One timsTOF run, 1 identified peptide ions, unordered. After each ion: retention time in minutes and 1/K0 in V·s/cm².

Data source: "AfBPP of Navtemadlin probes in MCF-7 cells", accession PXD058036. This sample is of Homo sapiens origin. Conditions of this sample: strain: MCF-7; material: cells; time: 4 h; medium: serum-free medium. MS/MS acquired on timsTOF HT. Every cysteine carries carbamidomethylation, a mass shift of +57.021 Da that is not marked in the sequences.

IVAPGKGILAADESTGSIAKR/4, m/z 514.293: 9.2 min, 1/K0 0.854